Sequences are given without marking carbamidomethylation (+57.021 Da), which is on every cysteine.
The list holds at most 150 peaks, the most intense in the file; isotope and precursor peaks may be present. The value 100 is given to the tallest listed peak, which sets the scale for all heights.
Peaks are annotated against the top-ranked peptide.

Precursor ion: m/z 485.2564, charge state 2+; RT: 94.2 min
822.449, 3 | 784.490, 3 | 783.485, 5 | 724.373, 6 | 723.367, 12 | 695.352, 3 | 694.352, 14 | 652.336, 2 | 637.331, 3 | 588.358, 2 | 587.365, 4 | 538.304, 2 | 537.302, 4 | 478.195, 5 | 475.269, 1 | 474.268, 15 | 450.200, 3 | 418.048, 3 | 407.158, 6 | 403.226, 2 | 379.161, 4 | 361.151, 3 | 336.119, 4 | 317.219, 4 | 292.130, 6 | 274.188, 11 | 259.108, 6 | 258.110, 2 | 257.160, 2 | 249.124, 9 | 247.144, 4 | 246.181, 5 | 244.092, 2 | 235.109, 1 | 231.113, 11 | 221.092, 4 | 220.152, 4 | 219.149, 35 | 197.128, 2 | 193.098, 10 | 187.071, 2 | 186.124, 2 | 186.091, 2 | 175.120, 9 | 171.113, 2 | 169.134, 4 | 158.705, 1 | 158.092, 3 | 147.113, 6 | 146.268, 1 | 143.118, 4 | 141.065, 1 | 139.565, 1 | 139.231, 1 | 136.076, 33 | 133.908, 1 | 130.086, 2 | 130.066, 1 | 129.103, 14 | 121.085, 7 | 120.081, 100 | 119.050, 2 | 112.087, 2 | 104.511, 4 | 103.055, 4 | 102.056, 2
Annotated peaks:
| m/z | ion |
|---|---|
| 147.11 | y1 |
| 246.18 | y2 |
| 317.22 | y3 |
| 537.30 | y5 |
| 652.34 | y6 |
| 723.37 | y7 |
| 247.14 | b2 |
| 129.10 | y1-H2O |
| 130.09 | y1-NH3 |
| 219.15 | a2 |
| 143.12 | internal VA-CO |
| 171.11 | internal VA |
| 187.07 | internal AD |
| 193.10 | internal GY-CO |
| 221.09 | internal GY |
| 235.11 | internal YA |
| 244.09 | internal ADG |
| 292.13 | internal GYA |
| 336.12 | internal DGY |
| 407.16 | internal ADGY |
| 120.08 | F immonium |
| 136.08 | Y immonium |
| 121.09 | F immonium iso1 |
| 220.15 | a2 iso1 |
| 538.30 | y5 iso1 |
| 724.37 | y7 iso1 |
Peptide call: FVADGYAVK
Reliability: firm, 99%
Could also be: none
Theoretical neutral mass: 968.4967 Da | Intensity explained: 64% | Source protein: Tungstate ABC transporter, tungstate-binding protein (tupA, A0ABR4RC06) | Protein positions: 93-101 | Taxon: Bordetella bronchiseptica | Precursor neutral mass: 968.498 Da | Residues whose order the peaks leave open: F1-V2, G5-Y6
Probable co-eluting peptide: EFGYAEVR, 2+, precursor 485.74. Ions: y1 175.12, y2 274.19, y3 403.23, y4 474.27, y5 637.33, y6 694.35

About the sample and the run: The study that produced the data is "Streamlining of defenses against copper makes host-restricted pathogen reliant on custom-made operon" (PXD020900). Sampled organism(s): Bordetella bronchiseptica. Sample details: material: cells; medium: Stainer-Scholte medium. Digestion was done with trypsin. Instrument | Q Exactive.